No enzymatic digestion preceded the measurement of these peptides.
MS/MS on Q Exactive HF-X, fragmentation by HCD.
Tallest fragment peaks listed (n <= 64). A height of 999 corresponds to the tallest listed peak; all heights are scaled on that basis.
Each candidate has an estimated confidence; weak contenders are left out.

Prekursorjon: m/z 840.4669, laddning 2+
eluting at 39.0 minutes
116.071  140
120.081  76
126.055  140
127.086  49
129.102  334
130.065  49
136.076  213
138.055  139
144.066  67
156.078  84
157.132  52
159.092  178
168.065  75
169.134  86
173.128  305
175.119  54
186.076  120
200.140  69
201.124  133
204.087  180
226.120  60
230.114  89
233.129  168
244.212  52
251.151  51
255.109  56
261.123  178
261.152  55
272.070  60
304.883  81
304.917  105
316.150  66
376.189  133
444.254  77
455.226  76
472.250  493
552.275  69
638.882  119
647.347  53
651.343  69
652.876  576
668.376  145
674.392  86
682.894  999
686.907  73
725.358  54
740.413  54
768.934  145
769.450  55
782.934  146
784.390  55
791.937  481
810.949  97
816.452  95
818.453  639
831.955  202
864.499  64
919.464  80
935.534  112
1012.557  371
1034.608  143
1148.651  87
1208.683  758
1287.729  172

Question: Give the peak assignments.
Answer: [(116.071, "y1"), (136.076, "Y immonium"), (173.128, "a2"), (201.124, "b2"), (261.123, "y2-H2O"), (316.150, "b3"), (376.189, "y3"), (444.254, "a4"), (455.226, "b4-NH3"), (472.250, "b4"), (552.275, "b5-NH3"), (651.343, "b6-NH3"), (652.876, "b12++"), (668.376, "b6"), (674.392, "y12-NH3++"), (682.894, "y12++"), (740.413, "y13++"), (782.934, "b14++"), (816.452, "y7"), (831.955, "parent-NH3++"), (864.499, "b8"), (935.534, "b9"), (1012.557, "y9"), (1034.608, "b10"), (1148.651, "b11"), (1208.683, "y11"), (1287.729, "b12-NH3")]

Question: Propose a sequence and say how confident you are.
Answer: TVDRPVPVAVNRPYP 0.99

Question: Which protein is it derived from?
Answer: Uncharacterized protein (HERILL_LOCUS8358, A0A7R8URQ8), residues 403 to 417.

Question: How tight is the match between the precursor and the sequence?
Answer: The error is +2.2 ppm, given a calculated m/z of 840.4650.

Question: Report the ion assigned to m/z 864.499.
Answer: At m/z 864.499: b8, corresponding to the first 8 residues (TVDRPVPV), charge 1+.